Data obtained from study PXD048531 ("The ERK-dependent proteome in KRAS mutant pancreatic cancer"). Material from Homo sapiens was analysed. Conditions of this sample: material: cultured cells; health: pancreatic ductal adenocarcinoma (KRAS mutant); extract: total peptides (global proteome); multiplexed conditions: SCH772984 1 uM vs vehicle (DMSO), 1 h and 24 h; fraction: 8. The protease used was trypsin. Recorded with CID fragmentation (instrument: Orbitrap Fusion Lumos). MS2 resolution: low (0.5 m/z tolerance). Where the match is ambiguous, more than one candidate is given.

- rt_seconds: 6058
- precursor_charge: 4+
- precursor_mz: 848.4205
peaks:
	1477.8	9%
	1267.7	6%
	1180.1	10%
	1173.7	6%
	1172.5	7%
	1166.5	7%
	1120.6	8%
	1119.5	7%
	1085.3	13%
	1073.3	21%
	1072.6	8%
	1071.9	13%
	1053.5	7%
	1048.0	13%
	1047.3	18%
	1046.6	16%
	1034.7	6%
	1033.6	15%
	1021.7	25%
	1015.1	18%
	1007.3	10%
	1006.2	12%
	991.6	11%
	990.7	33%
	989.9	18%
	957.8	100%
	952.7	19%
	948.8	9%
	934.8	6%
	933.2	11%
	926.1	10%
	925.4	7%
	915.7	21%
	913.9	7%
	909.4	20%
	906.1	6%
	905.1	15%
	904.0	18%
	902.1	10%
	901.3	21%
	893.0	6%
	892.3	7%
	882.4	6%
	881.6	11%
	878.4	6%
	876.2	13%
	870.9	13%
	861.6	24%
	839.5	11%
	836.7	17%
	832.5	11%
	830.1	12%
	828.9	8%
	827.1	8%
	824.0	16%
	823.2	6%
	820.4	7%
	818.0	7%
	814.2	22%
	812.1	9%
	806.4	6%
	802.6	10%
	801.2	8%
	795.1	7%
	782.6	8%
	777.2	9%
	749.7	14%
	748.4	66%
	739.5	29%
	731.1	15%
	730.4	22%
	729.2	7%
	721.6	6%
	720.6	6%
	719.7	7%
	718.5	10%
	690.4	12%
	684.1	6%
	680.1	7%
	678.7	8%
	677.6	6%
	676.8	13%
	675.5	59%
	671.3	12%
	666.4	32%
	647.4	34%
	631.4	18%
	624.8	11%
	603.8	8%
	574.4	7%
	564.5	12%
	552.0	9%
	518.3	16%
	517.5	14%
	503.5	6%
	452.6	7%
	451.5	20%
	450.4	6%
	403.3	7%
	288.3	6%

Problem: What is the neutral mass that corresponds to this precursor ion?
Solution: 3389.653 Da, which is the difference m/z − 1.00728 multiplied by 4.

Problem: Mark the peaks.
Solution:
- 288.3: y2+ +LR
- 403.3: y3+ +D
- 518.3: y4+ +D
- 647.4: y5+ +E
- 748.4: y6+ +T
- 861.6: y7+ +I
- 990.7: y8+ +E
- 1119.5: y9+ +E
- 957.8: y16++
- 1021.7: y17++ +Q
- 631.4: b3+ +[TMTpro]-NLV
- 718.5: b4+ +S
- 1033.6: b6+ +WE
- 1120.6: b7+ +S
- 675.5: b9++ +QT
- 1477.8: b10+ +Q
- 1015.1: b15++
- 730.4: y6-H2O+
- 1006.2: b15-H2O++
- 991.6: y8+ iso1
- 1034.7: b6+ iso1

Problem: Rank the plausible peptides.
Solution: [TMTpro]-NLVSWESQTQPQVQVQDEEITEDDLR
Certainty: near certain
Not ruled out: none

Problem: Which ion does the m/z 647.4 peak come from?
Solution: It is y5+ at m/z 647.4: the last 5 residues (EDDLR), charge 1+.